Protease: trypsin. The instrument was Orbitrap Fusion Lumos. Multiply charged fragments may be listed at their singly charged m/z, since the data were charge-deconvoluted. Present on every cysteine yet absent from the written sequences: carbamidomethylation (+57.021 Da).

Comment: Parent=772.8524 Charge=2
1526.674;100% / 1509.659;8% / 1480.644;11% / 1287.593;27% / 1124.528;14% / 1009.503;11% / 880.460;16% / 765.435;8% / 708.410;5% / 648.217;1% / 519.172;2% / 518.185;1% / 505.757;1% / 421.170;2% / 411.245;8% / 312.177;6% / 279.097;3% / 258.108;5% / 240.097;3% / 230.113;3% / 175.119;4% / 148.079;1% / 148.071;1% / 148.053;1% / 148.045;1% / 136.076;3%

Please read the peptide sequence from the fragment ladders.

Since the precursor at m/z 772.8524 has charge 2+, its neutral mass is 1543.690 Da.

y ladder, read from the C-terminal end, beginning with water plus a proton (19.018):
y1 175.119: +156.101 = R
y2 312.177: +137.058 = H
y3 411.245: +99.068 = V
y? 708.410: +297.165 = a gap, left open
y? 765.435: +57.025 = G
y? 880.460: +115.025 = a gap consistent with D
y? 1009.503: +129.043 = E
y? 1124.528: +115.025 = D
y? 1287.593: +163.065 = Y
Delta mass, final y ion to intact peptide (MH+): 257.10 = maybe A + W, or E + Q; order not shown

b ladder as read from the N-terminus, with a proton (1.007) as the base:
b2 258.108: +257.101 = maybe A + W, or C(+57.02) + P, or E + Q; order not shown
b3 421.170: +163.062 = Y

Putting the steps together: <257.101>YDE<115.025>G<297.165>VHR. This is not a full sequence.

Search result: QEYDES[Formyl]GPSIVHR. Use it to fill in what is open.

257.101: QE, 257.101 by calculation
115.025: S[Formyl], 115.027 by calculation
297.165: PSI, 297.169 by calculation
Total: 1543.690 Da calculated, 1543.690 Da from the precursor.

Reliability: 0.90
Labelled peaks: [(175.119, "y1"), (312.177, "y2"), (411.245, "y3"), (708.410, "y6"), (765.435, "y7"), (880.460, "y8"), (1009.503, "y9"), (1124.528, "y10"), (1287.593, "y11"), (258.108, "b2"), (421.170, "b3"), (240.097, "b2-H2O"), (518.185, "b4-H2O"), (519.172, "b4-NH3"), (648.217, "b5-NH3"), (230.113, "a2"), (279.097, "internal YD"), (136.076, "immonium Y")]